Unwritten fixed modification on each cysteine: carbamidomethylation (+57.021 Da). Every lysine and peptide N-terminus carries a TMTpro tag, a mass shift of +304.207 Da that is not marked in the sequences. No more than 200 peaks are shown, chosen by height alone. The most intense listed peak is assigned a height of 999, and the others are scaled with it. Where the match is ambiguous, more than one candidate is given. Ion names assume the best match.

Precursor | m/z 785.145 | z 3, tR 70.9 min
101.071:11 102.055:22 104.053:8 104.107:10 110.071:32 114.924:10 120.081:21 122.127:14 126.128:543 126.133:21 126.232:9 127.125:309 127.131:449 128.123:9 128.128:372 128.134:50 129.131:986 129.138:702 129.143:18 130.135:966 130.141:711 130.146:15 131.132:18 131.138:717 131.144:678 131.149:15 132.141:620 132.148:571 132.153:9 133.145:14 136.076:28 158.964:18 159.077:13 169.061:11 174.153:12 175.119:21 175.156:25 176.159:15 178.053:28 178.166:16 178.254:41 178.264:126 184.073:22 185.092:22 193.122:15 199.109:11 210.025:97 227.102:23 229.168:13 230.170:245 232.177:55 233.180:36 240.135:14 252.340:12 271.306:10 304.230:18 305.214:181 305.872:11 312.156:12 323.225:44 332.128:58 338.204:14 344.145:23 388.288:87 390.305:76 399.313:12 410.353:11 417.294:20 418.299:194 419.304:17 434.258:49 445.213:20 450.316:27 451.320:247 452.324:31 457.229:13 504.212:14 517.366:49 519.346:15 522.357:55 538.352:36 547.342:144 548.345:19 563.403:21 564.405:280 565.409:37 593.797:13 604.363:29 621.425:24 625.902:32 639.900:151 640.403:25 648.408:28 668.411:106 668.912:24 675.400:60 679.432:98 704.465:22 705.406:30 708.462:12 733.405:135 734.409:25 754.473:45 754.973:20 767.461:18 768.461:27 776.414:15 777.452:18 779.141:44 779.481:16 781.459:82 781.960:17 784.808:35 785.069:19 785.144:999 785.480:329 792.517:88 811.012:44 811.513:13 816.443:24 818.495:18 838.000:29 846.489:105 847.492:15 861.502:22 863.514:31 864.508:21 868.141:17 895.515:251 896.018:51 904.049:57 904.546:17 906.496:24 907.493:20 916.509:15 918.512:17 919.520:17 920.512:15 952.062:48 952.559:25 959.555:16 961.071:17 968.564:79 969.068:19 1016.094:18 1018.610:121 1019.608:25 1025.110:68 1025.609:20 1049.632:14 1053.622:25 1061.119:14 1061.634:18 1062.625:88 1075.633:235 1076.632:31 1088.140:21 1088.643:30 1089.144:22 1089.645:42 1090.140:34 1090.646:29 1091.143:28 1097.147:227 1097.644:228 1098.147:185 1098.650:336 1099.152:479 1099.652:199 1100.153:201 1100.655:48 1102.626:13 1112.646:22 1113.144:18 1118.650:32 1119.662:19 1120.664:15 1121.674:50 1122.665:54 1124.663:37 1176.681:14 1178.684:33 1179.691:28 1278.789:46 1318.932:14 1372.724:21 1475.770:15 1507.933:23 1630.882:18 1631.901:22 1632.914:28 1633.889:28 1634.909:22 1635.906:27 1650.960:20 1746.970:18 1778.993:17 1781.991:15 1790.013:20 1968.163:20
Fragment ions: y1 451.320; y2 564.405; y3 679.432; y4 792.517; y6 1018.610; y7 1075.633; y8 1507.933; y8(2+) 754.473; y9(2+) 811.012; y11(2+) 904.049; y12(2+) 968.564; b1 418.299; b2 547.342; b3 604.363; b4 733.405; b5 846.489; b6 1278.789; b6(2+) 639.900; b7(2+) 668.411; b9(2+) 781.459; b10(2+) 838.000; b11 1790.013; b11(2+) 895.515; b12(2+) 952.062; y12-18(2+) 959.555; a1 390.305; a2 519.346; a4 705.406; a5 818.495; prec-18(3+) 779.141; prec(3+) 785.144; internal PE-28 199.109; internal PE 227.102; immonium E 102.055; cleaved tag 305.214; tag reporter 126.128; tag reporter 126.133; tag reporter 127.125; tag reporter 127.131; tag reporter 128.123; tag reporter 128.128; tag reporter 128.134; tag reporter 129.131; tag reporter 129.138; tag reporter 129.143; tag reporter 130.135; tag reporter 130.141; tag reporter 130.146; tag reporter 131.132; tag reporter 131.138; tag reporter 131.144; tag reporter 131.149; tag reporter 132.141; tag reporter 132.148; tag reporter 132.153; tag reporter 133.145; b1 M+1 419.304; y1 M+1 452.324; b2 M+1 548.345; y2 M+1 565.409; b6(2+) M+1 640.403; b7(2+) M+1 668.912; b4 M+1 734.409; y8(2+) M+1 754.973; prec-18(3+) M+1 779.481; b9(2+) M+1 781.960; prec(3+) M+1 785.480; y9(2+) M+1 811.513; b5 M+1 847.492; b11(2+) M+1 896.018; y11(2+) M+1 904.546; b12(2+) M+1 952.559; y12(2+) M+1 969.068; y6 M+1 1019.608; y7 M+1 1076.632
Possible peptides:
1) IEGELKGPELDLK (prob. 99%)
Modified residues: only the fixed ones
Formula: C88[13C]21H184N18[15N]6O31
Explained intensity: 71%
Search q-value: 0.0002
Source protein: AHNAK nucleoprotein (Ahnak, E9Q616)
Taxon: Mus musculus
Precursor neutral mass: 2352.413 Da

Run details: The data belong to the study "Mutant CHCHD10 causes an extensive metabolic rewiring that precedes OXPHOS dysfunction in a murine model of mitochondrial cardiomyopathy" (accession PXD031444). Sample species: Mus musculus. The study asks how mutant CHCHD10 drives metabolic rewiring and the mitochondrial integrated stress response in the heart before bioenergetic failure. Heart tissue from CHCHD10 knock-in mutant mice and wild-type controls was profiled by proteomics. The sample: material: heart. Peptides were produced with trypsin as the protease. Fragmentation by HCD; spectra measured on Orbitrap Fusion Lumos.